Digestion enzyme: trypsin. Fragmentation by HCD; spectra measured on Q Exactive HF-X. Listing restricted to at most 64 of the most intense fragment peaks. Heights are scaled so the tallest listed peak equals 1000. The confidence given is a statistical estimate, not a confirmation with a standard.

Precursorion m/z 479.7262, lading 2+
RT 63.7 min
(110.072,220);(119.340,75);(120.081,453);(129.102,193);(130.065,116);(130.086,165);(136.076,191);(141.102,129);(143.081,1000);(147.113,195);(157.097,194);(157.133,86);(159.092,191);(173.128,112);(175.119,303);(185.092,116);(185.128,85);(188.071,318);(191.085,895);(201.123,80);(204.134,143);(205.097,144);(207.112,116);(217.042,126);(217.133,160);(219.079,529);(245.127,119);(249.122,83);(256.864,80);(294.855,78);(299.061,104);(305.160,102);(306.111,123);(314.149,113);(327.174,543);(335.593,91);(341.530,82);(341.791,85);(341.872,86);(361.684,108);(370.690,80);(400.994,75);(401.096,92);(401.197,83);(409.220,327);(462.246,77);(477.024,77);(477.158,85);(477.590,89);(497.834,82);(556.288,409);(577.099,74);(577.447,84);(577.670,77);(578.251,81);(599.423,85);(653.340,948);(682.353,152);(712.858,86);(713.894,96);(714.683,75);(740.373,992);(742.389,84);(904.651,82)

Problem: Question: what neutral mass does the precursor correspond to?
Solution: First m/z − 1.00728, then × 2: 957.438 Da.

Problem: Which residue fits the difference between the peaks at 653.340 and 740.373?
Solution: Gap: 87.033 | Match: serine (S) | Residue mass: 87.032

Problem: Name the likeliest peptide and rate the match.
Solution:
#1 SMSPFFSR (confident, 99%)

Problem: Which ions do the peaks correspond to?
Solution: y1 at 175.119, y3 at 409.220, y4 at 556.288, y5 at 653.340, y5 2+ at 327.174, y6 at 740.373, y6 2+ at 370.690, b2 at 219.079, b3 at 306.111, y2-NH3 at 245.127, y6-H2O 2+ at 361.684, a2 at 191.085, internal SP-CO at 157.097, internal SP at 185.092, immonium F at 120.081

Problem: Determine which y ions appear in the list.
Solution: y1, y3, y4, y5 and y6.

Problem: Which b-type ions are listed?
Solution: b2 and b3.

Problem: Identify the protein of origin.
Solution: UspA (A0A0F7ST77), residues 394 to 401.

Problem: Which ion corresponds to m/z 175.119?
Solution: mz=175.119; ion=y1; description=the last residue (R), charge 1+